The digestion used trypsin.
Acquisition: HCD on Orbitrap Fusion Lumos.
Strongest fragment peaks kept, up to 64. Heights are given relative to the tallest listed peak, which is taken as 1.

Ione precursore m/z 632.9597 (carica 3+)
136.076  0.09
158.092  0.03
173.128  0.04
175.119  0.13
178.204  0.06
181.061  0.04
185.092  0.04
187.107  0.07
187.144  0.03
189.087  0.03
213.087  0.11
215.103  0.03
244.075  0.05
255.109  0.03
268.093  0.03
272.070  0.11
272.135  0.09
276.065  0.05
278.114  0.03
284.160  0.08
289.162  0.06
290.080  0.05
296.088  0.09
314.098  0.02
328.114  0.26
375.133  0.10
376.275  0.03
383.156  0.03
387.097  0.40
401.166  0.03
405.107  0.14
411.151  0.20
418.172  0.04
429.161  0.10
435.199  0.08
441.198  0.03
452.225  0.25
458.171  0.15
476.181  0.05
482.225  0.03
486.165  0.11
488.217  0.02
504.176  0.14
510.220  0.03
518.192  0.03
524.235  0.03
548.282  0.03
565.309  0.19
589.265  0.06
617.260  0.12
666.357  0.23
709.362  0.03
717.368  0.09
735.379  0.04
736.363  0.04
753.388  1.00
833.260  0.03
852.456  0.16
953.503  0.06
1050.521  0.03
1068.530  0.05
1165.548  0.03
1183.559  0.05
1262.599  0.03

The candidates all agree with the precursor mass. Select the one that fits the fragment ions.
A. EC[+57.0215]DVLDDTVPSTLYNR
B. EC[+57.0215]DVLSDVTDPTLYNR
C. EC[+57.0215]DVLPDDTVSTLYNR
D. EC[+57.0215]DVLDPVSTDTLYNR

EC[+57.0215]DVLPDDTVSTLYNR, labeled C. Matched b and y ions stand at 10 for A, 9 for B, 14 for C and 10 for D.

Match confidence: 0.99
Interpreted peaks:
mz,ion
175.12,y1
289.16,y2
452.23,y3
565.31,y4
666.36,y5
753.39,y6
852.46,y7
953.50,y8
1068.53,y9
1183.56,y10
290.08,b2
405.11,b3
504.18,b4
617.26,b5
158.09,y1-NH3
272.14,y2-NH3
435.20,y3-NH3
548.28,y4-NH3
735.38,y6-H2O
736.36,y6-NH3
1050.52,y9-H2O
1165.55,y10-H2O
1262.60,y11-H2O
272.07,b2-H2O
387.10,b3-H2O
486.17,b4-H2O
476.18,a4
589.27,a5
185.09,int(PD-CO)
187.11,int(VS)
189.09,int(ST)
213.09,int(PD)
215.10,int(DV)
276.07,int(C[+57.0215]D)
278.11,int(YN)
328.11,int(PDD)
375.13,int(C[+57.0215]DV)
429.16,int(PDDT)
441.20,int(LPDD)
488.22,int(C[+57.0215]DVL)
136.08,Imm-Y